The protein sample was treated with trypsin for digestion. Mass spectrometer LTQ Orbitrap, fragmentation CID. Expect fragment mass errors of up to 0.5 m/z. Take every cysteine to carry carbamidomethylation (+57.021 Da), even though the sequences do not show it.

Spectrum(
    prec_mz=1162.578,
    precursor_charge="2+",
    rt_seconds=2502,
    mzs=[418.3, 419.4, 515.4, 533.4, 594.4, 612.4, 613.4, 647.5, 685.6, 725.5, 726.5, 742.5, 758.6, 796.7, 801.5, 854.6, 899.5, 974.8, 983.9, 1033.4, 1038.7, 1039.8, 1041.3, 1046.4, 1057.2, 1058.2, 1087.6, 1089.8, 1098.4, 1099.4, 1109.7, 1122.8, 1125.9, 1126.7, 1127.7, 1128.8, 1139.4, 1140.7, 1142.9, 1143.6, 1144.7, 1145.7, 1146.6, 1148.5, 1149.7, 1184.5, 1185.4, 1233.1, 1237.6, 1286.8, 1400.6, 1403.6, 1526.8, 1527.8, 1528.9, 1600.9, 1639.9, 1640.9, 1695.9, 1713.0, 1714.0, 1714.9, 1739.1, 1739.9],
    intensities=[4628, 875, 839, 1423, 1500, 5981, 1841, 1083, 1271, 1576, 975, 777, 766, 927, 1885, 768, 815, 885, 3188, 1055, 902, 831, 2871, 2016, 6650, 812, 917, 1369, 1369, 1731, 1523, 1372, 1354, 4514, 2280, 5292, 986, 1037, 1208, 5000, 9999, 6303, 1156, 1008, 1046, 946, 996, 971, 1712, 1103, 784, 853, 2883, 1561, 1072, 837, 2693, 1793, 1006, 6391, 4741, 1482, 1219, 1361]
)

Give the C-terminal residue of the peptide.
The residue is lysine (K).

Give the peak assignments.
515.4 y(5)
612.4 y(6)
725.5 y(7)
1038.7 y(10)
1237.6 y(12)
1526.8 y(14)
1639.9 y(15)
1739.1 y(16)
983.9 y(19)++
1041.3 y(20)++
1087.6 b(10)
1286.8 b(12)
1400.6 b(13)
1713.0 b(16)
594.4 y(6)-H2O
1149.7 y(11)-NH3
1140.7 b(11)-H2O
1695.9 b(16)-NH3
1089.8 b(21)++ or y(21)-H2O++
613.4 y(6) isotope
726.5 y(7) isotope
1527.8 y(14) isotope
1640.9 y(15) isotope
1714.0 b(16) isotope
1739.9 y(16) isotope

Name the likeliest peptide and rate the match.
KDDGGIVICEAQNQALPSGHSK
Estimated confidence: 90%

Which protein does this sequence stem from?
Cell adhesion molecule 4 (Cadm4, Q8R464), residues 191 to 212.

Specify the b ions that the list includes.
b10, b12, b13 and b16.